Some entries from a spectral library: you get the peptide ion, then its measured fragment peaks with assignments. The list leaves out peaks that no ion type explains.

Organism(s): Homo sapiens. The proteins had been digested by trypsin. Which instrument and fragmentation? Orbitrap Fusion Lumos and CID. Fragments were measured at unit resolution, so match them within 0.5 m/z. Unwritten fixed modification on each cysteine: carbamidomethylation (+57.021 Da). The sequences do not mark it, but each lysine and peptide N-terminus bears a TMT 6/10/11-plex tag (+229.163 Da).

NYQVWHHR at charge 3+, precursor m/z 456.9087
159.04=15 <imm. W>
175.11=16 <y_1>
225.10=11 <y_3^2+>
312.16=32 <y_2>
318.28=47 <y_4^2+>
344.19=7 <b_1>
449.18=73 <y_3>
451.01=100 <precursor-H2O^3+>
507.14=14 <b_2>
529.43=33 <b_6^2+>
598.14=44 <b_7^2+>
635.28=97 <y_4 or b_3>
734.35=61 <y_5 or b_4>
920.52=10 <b_5>
Certainty: 99%

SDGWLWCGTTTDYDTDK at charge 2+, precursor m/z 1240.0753
376.32=44 <y_1>
432.15=57 <b_2>
489.15=19 <b_3>
592.34=80 <y_3>
593.35=19 <y_3 iso1>
675.26=60 <b_4>
676.23=23 <b_4 iso1>
707.31=13 <y_4>
760.34=19 <a_5>
788.38=82 <b_5>
789.41=47 <b_5 iso1>
870.35=100 <y_5>
871.43=59 <y_5 iso1>
974.51=53 <b_6>
975.56=40 <b_6 iso1>
985.35=13 <y_6>
1086.53=21 <y_7>
1087.61=16 <y_7 iso1>
1134.54=29 <b_7>
1187.60=23 <y_8>
1188.46=17 <y_8 iso1>
1288.62=11 <y_9>
1292.63=10 <b_9>
1345.68=32 <y_10>
1375.64=10 <b_10-H2O>
1488.67=11 <y_11-NH3>
1505.63=55 <y_11>
1506.62=62 <y_11 iso1>
1609.71=58 <b_12>
1673.63=10 <y_12-H2O>
1691.70=48 <y_12>
1804.74=12 <y_13>
1887.78=26 <b_14>
Certainty: 99%

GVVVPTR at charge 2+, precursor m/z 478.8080
158.04=3 <y_1-NH3>
175.08=21 <y_1>
287.17=7 <b_1>
356.23=28 <y_3-NH3>
358.26=7 <a_2>
373.25=11 <y_3>
386.23=19 <b_2>
469.79=24 <precursor-H2O^2+>
485.35=23 <b_3>
486.26=1 <b_3 iso1>
556.41=8 <a_4>
571.32=19 <y_5>
584.32=100 <b_4>
585.31=6 <b_4 iso1>
670.35=6 <y_6>
681.45=1 <b_5>
764.45=3 <b_6-H2O>
782.54=31 <b_6>
Certainty: 99%

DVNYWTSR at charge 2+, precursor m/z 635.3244
345.20=30 <b_1>
416.21=7 <a_2>
444.20=8 <b_2>
549.24=8 <y_4>
558.31=19 <b_3>
626.51=100 <precursor-H2O^2+>
712.24=9 <y_5>
721.43=43 <b_4>
826.35=16 <y_6>
879.41=12 <a_5>
907.45=27 <b_5>
925.43=37 <y_7>
926.56=7 <y_7 iso1>
990.55=5 <b_6-H2O>
1008.46=14 <b_6>
1009.41=4 <b_6 iso1>
1077.57=6 <b_7-H2O>
1095.58=11 <b_7>
Certainty: 99%

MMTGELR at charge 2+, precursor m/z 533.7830
175.06=6 <y_1>
271.20=6 <y_2-NH3>
288.18=64 <y_2>
361.15=4 <b_1>
492.32=3 <b_2>
524.73=9 <precursor-H2O^2+>
593.18=4 <b_3>
650.28=4 <b_4>
706.36=6 <y_6>
707.49=1 <y_6 iso1>
751.33=8 <a_5>
779.42=100 <b_5>
892.56=13 <b_6>
Certainty: 99%